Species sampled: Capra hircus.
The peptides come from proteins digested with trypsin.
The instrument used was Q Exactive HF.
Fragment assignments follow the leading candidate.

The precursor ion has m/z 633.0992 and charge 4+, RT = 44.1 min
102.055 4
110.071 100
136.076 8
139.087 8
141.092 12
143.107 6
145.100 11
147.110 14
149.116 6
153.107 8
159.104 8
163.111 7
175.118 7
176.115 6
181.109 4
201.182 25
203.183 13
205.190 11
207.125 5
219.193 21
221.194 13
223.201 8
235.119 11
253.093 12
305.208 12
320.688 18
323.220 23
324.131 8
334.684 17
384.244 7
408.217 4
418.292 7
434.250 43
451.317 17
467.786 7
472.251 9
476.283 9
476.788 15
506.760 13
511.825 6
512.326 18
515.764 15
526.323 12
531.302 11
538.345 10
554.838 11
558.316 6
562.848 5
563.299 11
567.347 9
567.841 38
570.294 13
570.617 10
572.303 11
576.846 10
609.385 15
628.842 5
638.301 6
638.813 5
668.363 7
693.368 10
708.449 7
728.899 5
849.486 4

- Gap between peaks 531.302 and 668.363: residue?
  Here the gap is 137.061, a match for histidine (H) with its residue mass of 137.059.

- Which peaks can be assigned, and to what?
  451.317: y1
538.345: y2
609.385: y3
708.449: y4
434.250: b1
531.302: b2
668.363: b3
334.684: b3++
408.217: b4++
472.251: b5++
515.764: b6++
572.303: b7++
628.842: b8++
693.368: b9++
728.899: b10++
570.294: b12+++
506.760: b6-H2O++
563.299: b7-H2O++
235.119: internal PH
253.093: internal HD
102.055: imm E
110.071: imm H
305.208: tag ion

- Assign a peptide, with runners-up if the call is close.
  [+304.2054]-EPHFQSLLEAHDIVASK[+304.2054]
Match probability: 0.99

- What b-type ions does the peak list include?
  b1, b2, b3, b4, b5, b6, b7, b8, b9, b10 and b12.